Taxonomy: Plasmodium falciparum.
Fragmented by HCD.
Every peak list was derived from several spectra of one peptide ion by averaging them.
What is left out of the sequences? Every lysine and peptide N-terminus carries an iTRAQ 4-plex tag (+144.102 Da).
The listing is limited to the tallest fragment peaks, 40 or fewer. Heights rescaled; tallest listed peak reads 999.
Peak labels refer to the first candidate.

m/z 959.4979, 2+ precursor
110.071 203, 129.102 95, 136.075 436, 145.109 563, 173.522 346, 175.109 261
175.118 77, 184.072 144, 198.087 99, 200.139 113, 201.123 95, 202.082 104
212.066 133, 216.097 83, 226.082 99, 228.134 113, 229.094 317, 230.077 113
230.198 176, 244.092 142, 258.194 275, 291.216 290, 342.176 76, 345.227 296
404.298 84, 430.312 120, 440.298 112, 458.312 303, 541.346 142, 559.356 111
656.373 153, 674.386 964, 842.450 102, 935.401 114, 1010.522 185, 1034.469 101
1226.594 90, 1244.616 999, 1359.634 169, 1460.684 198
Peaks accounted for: whole tag = 145.109, internal SL = 201.123, a(1) = 230.198, b(1) = 258.194, b(2) = 345.227, a(3) = 430.312, b(3)-H2O = 440.298, b(3) = 458.312, b(4)-H2O = 541.346, b(4) = 559.356, b(5)-H2O = 656.373, b(5) = 674.386, b(15)++ = 842.450, y(9) = 935.401, y(10) = 1034.469, y(12)-H2O = 1226.594, y(12) = 1244.616, y(13) = 1359.634, y(14) = 1460.684
Likeliest peptide: LSLTDPLVAERAGTDES (confidence 99%)
Mods: only the fixed ones
Chemical formula: C78[13C]3H136N21[15N]O31
Calculated mass: 1916.9813 Da
Matched intensity: 59%
Bond coverage: 8 of 16
Order not fixed by the main ion series: P6-L7, A9-D15, E16-S17